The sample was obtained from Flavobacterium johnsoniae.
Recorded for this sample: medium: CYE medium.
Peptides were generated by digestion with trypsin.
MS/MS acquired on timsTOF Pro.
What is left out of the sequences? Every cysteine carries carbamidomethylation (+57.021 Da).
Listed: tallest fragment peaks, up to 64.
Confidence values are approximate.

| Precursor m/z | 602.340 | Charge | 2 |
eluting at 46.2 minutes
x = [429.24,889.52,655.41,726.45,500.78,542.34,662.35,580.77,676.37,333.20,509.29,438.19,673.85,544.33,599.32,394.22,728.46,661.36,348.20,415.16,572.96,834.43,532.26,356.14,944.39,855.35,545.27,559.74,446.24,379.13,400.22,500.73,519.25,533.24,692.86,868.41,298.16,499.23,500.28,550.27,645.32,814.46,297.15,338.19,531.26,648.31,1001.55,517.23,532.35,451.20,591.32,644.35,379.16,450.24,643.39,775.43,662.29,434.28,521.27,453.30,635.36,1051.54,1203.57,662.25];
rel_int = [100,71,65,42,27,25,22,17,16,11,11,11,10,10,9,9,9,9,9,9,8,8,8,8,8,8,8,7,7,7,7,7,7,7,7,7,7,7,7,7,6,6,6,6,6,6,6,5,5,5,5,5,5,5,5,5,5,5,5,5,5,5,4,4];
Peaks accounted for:
429.24 y4+
542.34 y5+
655.41 y6+
726.45 y7+
889.52 y8+
509.29 y9++
662.35 b6+
775.43 b7+
500.78 y9-NH3++
297.15 b3-H2O+
531.26 b5-H2O+
644.35 b6-H2O+
645.32 b6-NH3+
379.16 int SQY
Candidate peptides:
* VSQYALLPQGK (high)
Modifications: none
Theoretical neutral mass: 1202.6659 Da
Bonds covered: 6 of 10
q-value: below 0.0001
Precursor neutral mass: 1202.665 Da
Order not fixed by the main ion series: V1-S2, P8-K11